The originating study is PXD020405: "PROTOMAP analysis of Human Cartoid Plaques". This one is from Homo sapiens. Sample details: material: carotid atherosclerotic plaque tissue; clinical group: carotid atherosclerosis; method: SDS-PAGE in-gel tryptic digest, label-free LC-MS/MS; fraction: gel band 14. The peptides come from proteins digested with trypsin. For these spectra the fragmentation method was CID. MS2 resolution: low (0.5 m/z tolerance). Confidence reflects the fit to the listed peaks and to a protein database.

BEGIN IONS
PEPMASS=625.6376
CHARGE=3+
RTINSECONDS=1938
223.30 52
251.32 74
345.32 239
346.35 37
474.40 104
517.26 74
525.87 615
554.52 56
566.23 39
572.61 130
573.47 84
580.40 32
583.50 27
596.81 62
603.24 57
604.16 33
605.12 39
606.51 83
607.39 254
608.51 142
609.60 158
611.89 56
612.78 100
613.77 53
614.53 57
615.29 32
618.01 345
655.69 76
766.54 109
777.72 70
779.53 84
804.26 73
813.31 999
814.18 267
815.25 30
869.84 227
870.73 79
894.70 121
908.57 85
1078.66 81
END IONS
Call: HIAEDSD[+57.0215]RKYEEVAR [60%]; or HIAEDSDRK[+57.0215]YEEVAR [5%]
Positional isomers that this scan does not fully resolve.
Peak labels under the best match: a2 = 223.30, b2 = 251.32, y3 = 345.32, y4 = 474.40, y8++ = 525.87, y9++ = 611.89, y10++ = 655.69, y6 = 766.54, y12++ = 777.72, y13++ = 813.31, y14++ = 869.84, y7 = 894.70